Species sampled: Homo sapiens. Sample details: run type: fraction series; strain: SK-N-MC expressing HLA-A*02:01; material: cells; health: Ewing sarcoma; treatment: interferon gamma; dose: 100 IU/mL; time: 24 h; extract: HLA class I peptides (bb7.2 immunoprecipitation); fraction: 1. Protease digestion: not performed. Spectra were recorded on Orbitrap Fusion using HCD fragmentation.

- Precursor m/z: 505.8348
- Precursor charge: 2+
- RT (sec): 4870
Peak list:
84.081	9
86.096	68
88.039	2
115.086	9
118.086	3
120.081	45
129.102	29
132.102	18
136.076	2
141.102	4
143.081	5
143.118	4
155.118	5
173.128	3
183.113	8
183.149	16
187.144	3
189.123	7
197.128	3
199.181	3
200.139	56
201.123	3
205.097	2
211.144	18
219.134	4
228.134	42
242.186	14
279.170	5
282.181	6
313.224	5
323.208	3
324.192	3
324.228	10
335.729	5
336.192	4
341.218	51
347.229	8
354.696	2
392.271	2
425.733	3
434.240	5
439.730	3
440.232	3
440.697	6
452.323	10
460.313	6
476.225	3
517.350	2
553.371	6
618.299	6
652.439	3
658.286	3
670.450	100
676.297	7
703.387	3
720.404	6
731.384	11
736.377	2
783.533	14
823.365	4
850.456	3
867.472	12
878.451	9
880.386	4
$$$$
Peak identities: [(118.09, "y1 +V"), (219.13, "y2 +T"), (347.23, "y3 +K"), (460.31, "y4 +L"), (670.45, "y6 +PI"), (335.73, "y6²⁺"), (783.53, "y7 +I"), (392.27, "y7²⁺"), (228.13, "b2 +NL"), (341.22, "b3 +I"), (201.12, "y2-H2O"), (652.44, "y6-H2O"), (323.21, "b3-H2O"), (324.19, "b3-NH3"), (200.14, "a2"), (313.22, "a3"), (183.15, "internal IP-CO"), (211.14, "internal IP"), (242.19, "internal LK"), (324.23, "internal LIP"), (452.32, "internal PILK"), (553.37, "internal PILKT"), (84.08, "immonium K-NH3"), (86.10, "immonium L/I")]
Putative peptide: NLIPILKTV (confident)
Modified residues: none; Formula: C48H87N11O12; Monoisotopic mass: 1009.6536 Da; Matched intensity: 64%; Backbone bonds with an ion: 6 of 8; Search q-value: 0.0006; Protein: Non-receptor tyrosine-protein kinase TYK2 (TYK2, P29597); Protein positions: 1164-1172; Organism: Homo sapiens; Measured neutral mass: 1009.655 Da
Apparently also in the isolation window: AAFGRDLFL/2 at m/z 505.28, with y1 132.10, b2 143.08, y2 279.17, b6 618.30, y6 720.40, b7 731.38, y7 867.47, b8 878.45